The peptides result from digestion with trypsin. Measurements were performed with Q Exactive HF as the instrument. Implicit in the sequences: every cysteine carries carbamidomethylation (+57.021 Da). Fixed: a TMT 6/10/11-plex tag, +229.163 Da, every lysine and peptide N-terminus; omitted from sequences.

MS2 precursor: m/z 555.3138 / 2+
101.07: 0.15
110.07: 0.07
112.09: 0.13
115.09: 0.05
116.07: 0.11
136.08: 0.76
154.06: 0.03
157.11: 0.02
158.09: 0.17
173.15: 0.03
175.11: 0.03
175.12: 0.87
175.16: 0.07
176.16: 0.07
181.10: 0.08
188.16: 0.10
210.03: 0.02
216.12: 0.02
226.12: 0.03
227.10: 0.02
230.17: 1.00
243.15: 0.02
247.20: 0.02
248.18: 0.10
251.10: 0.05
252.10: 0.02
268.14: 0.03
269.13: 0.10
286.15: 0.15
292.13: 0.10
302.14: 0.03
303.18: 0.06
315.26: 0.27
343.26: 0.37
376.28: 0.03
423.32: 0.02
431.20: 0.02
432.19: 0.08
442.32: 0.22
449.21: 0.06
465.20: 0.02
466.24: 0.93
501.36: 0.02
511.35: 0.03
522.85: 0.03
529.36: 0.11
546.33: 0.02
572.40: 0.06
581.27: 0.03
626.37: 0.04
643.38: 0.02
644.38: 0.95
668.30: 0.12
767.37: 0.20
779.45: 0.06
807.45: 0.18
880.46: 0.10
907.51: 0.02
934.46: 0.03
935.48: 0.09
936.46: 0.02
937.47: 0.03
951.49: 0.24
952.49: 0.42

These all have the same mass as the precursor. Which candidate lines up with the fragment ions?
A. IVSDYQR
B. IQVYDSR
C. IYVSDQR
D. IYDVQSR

A - IVSDYQR. Matched b and y ion counts: 11 for A, 3 for B, 5 for C and 3 for D.

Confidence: 0.99
What each peak is:
- imm(Q), 101.07
- imm(R-NH3), 112.09
- imm(Y), 136.08
- y1-H2O, 157.11
- y1-NH3, 158.09
- y1, 175.12
- tag ion, 230.17
- y2-NH3, 286.15
- internal YQ, 292.13
- internal VSD, 302.14
- y2, 303.18
- a1, 315.26
- b1, 343.26
- b2, 442.32
- y3-NH3, 449.21
- internal VSDY, 465.20
- y3, 466.24
- a3, 501.36
- b3-H2O, 511.35
- b3, 529.36
- y4, 581.27
- b4-H2O, 626.37
- b4, 644.38
- y5, 668.30
- y6, 767.37
- a5, 779.45
- b5, 807.45